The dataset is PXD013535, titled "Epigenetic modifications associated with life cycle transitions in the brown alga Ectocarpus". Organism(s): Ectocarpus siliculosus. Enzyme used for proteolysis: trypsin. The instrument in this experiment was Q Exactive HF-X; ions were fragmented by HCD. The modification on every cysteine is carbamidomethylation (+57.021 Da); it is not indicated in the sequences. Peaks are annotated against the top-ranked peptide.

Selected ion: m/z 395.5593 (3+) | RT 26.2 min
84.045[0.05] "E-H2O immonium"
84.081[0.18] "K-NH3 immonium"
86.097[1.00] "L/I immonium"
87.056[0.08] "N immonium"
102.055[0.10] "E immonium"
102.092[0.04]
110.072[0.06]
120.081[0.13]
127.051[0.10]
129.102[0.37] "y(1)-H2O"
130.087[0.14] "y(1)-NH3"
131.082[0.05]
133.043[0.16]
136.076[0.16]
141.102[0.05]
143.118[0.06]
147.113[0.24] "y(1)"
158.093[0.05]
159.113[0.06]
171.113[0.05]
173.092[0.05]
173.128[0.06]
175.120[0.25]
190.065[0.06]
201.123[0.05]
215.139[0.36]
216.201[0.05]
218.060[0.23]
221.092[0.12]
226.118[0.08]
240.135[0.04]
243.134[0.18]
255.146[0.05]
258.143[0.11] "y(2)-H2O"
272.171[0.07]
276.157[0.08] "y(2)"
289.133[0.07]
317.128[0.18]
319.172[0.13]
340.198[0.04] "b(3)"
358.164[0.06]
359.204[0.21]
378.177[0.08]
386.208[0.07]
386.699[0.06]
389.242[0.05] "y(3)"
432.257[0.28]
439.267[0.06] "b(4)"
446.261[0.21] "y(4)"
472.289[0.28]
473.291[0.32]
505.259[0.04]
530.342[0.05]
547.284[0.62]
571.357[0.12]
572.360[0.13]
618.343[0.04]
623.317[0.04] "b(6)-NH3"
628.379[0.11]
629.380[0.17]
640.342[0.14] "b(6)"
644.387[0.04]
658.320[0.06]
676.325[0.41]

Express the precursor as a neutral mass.
(m/z − 1.00728) × 3 = 1183.656 Da.

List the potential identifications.
1) KPNVSNVGLEK [0.99]

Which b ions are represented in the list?
b3, b4 and b6.

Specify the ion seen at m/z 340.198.
The annotation at m/z 340.198 is b(3), which stands for the first 3 residues (KPN), charge 1+.

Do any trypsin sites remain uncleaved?
It has none.